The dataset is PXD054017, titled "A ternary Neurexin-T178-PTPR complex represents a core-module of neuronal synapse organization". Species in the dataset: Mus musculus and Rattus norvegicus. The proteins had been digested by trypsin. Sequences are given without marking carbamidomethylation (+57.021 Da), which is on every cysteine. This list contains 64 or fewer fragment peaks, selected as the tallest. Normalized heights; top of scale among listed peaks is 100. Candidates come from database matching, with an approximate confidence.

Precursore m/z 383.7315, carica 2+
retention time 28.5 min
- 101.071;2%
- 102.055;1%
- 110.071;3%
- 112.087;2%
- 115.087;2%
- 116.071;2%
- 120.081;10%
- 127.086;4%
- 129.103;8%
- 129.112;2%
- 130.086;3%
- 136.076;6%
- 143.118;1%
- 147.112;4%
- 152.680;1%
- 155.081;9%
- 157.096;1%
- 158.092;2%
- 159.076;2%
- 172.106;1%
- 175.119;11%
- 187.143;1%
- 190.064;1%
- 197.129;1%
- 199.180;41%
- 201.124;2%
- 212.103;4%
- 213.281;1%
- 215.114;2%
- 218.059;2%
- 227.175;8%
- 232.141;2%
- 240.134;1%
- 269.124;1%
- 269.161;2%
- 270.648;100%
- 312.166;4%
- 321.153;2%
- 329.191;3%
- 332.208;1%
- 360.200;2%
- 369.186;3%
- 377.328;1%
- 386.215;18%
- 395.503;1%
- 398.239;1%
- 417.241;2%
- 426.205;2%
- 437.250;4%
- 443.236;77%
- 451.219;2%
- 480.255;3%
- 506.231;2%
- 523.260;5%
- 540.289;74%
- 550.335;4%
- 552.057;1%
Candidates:
#1 LLPGGPGR | 0.99
PTMs: none
Elemental formula: C34H59N11O9
Theoretical neutral mass: 765.4497 Da
Cleavages seen: 6 of 7
Observed mass: 765.448 Da
Order not shown by the fragments: none
Peak identities:
112.09,imm. R-NH3
127.09,int(PG-CO)
129.11,imm. R
155.08,int(PG)
158.09,y1-NH3
175.12,y1
199.18,a2
212.10,int(PGG)
215.11,y2-NH3
227.18,b2
232.14,y2
269.12,int(GGPG)
270.65,y6^2
312.17,y3-NH3
329.19,y3
369.19,y4-NH3
386.22,y4
426.21,y5-NH3
443.24,y5
523.26,y6-NH3
540.29,y6